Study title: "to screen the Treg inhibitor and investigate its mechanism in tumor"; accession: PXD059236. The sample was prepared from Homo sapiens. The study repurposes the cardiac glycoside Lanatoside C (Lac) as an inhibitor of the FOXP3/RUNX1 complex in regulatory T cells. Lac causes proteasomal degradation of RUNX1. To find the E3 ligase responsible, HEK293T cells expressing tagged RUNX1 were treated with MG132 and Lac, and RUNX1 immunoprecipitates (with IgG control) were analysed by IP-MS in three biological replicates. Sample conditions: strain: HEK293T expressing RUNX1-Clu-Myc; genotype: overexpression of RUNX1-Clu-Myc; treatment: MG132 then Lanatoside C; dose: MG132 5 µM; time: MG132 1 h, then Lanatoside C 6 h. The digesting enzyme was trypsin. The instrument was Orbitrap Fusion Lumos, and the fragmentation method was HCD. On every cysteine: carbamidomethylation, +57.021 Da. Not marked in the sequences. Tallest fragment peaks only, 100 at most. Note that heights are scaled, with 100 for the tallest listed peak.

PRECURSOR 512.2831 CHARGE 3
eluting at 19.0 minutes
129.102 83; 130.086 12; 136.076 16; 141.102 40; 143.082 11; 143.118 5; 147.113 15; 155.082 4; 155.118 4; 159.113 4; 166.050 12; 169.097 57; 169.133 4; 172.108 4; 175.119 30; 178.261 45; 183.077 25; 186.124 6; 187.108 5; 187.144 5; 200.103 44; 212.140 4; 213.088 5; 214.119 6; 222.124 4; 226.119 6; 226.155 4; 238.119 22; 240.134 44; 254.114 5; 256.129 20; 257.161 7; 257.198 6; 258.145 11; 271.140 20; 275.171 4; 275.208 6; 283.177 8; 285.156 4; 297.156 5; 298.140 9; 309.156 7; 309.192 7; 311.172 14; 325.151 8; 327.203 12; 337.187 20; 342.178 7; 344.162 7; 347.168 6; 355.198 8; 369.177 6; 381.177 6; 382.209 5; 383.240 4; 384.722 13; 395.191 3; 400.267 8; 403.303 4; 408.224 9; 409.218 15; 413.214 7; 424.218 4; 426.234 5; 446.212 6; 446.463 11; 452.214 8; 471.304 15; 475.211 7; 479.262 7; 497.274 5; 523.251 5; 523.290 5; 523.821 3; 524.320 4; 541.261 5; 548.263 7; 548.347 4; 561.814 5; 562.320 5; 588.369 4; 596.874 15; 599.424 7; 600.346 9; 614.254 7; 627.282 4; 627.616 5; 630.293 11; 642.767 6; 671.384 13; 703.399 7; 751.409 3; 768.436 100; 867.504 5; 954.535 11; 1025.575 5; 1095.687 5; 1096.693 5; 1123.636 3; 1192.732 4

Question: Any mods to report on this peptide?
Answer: Yes, specifically deamidation on Q12.

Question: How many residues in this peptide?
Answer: Number of residues: 16.

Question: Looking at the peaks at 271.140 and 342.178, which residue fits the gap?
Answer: The match is alanine (A): gap 71.038, residue mass 71.037.

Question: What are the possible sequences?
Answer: AQAAAPASVPAQ[+0.9840]APKR
Match confidence: secure, 99%
Alternative assignments: none

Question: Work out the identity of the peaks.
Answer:
  172.108 a2+
  175.119 y1+
  183.077 b2-NH3+
  200.103 b2+
  214.119 AAA internal
  238.119 PAS-H2O internal
  240.134 AAP internal
  254.114 b3-NH3+
  256.129 PAS internal
  258.145 ASV internal
  271.140 b3+
  298.140 PAQ[+0.9840] internal
  311.172 AAAP internal
  325.151 b4-NH3+
  342.178 b4+
  355.198 PASV internal
  369.177 PAQ[+0.9840]A internal
  383.240 y3-NH3+
  384.722 y7++
  400.267 y3+
  413.214 b5+
  426.234 Q[+0.9840]APK internal
  471.304 y4+
  523.290 PASVPA internal
  561.814 y11++
  562.320 y11++ M+1
  600.346 y5+
  671.384 y6+
  751.409 y7-NH3+
  768.436 y7+
  867.504 y8+
  954.535 y9+
  1025.575 y10+